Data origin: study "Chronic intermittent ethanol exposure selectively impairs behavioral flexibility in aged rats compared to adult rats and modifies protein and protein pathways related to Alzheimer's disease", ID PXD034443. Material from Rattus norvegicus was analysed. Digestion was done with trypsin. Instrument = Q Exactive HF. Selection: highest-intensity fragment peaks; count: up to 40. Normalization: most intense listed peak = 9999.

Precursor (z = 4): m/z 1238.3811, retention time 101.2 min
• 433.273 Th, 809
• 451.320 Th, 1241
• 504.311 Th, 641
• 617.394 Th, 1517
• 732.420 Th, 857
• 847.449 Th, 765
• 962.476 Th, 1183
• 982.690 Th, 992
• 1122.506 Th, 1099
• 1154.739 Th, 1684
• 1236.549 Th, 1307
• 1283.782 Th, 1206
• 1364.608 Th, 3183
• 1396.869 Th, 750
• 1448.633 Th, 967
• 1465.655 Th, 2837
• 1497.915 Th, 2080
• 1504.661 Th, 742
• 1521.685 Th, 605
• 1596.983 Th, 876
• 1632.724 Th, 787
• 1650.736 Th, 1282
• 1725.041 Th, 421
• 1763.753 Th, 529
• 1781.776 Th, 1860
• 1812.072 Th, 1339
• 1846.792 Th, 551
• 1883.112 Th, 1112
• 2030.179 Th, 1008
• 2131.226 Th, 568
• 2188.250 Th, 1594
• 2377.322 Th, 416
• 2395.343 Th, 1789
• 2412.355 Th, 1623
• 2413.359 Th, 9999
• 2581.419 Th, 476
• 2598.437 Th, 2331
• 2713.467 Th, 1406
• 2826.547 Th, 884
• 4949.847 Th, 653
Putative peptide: [TMTpro]-QAIDDDC[Carbamidomethyl]NQTGQMTAGLLDWPQGTFASQVTLEGDK[TMTpro]VK[TMTpro] [0.99]
Modified residues: a TMTpro tag on the N-terminus, carbamidomethylation on C7, a TMTpro tag on K35 and a TMTpro tag on K37 | Matched intensity: 85% | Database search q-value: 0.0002 | Protein match: Electron transfer flavoprotein subunit beta (Etfb, Q68FU3) | Taxon: Rattus norvegicus | Neutral mass: 4949.495 Da
Assignments:
  433.27 b1
  451.32 y1
  504.31 b2
  617.39 b3
  732.42 b4
  847.45 b5
  962.48 b6
  982.69 y3
  1122.51 b7
  1154.74 y5
  1236.55 b8
  1283.78 y6
  1364.61 b9
  1396.87 y7
  1448.63 b10-NH3
  1465.66 b10
  1497.92 y8
  1504.66 b11-H2O
  1596.98 y9
  1632.72 b12-H2O
  1650.74 b12
  1725.04 y10
  1763.75 b13-H2O
  1781.78 b13
  1812.07 y11
  1883.11 y12
  2030.18 y13
  2131.23 y14
  2188.25 y15
  2395.34 y17-H2O
  2413.36 y17
  2581.42 y18-H2O